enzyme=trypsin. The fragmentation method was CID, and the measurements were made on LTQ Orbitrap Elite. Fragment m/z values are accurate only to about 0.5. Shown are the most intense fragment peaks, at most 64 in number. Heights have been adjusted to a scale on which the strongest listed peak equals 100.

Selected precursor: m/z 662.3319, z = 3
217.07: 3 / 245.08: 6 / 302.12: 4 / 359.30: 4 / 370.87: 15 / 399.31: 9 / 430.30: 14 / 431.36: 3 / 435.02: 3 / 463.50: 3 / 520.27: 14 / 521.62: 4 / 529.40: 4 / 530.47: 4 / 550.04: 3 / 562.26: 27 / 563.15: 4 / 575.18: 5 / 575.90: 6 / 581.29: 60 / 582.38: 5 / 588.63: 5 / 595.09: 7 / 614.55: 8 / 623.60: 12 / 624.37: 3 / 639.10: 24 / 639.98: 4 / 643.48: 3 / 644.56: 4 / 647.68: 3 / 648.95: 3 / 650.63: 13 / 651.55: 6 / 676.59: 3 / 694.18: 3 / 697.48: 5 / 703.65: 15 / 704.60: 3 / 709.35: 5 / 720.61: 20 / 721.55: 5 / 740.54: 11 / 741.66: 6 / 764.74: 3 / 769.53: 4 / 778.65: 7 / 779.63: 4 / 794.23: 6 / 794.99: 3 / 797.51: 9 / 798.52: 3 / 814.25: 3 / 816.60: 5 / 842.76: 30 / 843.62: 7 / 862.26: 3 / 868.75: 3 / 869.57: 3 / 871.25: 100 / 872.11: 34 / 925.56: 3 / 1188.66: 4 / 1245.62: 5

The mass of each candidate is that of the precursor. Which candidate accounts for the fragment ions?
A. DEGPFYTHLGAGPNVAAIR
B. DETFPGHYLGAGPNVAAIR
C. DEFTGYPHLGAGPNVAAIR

Candidate A, DEGPFYTHLGAGPNVAAIR.

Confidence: 99%
Peak annotations:
  359.30 y3
  430.30 y4
  529.40 y5
  643.48 y6
  740.54 y7
  370.87 y7^2
  797.51 y8
  435.02 y9^2
  925.56 y10
  463.50 y10^2
  520.27 y11^2
  639.10 y13^2
  720.61 y14^2
  842.76 y16^2
  562.26 y16^3
  871.25 y17^2
  581.29 y17^3
  245.08 b2
  302.12 b3
  709.35 b6
  1188.66 b11
  1245.62 b12
  623.60 b12^2
  614.55 b12-18^2
  217.07 a2
  399.31 y8^2 or b4
  431.36 y4 13C
  741.66 y7 13C
  798.52 y8 13C